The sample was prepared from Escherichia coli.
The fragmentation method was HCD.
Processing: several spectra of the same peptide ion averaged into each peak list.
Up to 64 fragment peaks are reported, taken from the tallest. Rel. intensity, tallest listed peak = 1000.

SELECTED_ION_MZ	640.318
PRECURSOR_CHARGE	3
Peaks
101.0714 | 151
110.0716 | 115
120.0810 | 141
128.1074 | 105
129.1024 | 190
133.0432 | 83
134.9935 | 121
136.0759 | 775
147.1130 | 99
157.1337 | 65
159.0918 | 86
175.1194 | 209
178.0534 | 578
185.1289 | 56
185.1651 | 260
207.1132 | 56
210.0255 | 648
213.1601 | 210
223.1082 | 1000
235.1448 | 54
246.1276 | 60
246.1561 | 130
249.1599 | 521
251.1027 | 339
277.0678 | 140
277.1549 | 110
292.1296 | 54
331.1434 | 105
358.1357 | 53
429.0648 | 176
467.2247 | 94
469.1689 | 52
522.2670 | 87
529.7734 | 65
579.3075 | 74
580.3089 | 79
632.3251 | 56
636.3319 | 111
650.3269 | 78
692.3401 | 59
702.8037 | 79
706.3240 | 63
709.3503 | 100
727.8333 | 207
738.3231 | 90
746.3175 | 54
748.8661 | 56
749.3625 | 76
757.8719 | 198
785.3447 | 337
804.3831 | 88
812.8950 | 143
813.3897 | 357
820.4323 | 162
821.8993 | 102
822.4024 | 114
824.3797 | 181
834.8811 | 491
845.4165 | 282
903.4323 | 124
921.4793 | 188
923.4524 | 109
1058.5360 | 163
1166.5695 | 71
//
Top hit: LYQNQDVHTGLQFEAR [very high]
Modifications: none
Formula: C84H127N25O27
Explained intensity: 38%
Stretches of unproven order: N4-D6, G10-L11, F13-E14
Assignments: y1 (175.1194); y2 (246.1561); y4 (522.2670); y5 (650.3269); y7 (820.4323); y8 (921.4793); y9 (1058.5360); y9^2 (529.7734); y10^2 (579.3075); y13^2 (757.8719); y14^2 (821.8993); y15^2 (903.4323); b2 (277.1549); y12-NH3^2 (692.3401); y13-H2O^2 (748.8661); y13-NH3^2 (749.3625); y14-H2O^2 (812.8950); y14-NH3^2 (813.3897); a2 (249.1599); internal NQD (358.1357); imm. Q (101.0714); imm. H (110.0716); imm. F (120.0810); imm. Y (136.0759); y14^2 M+1 (822.4024)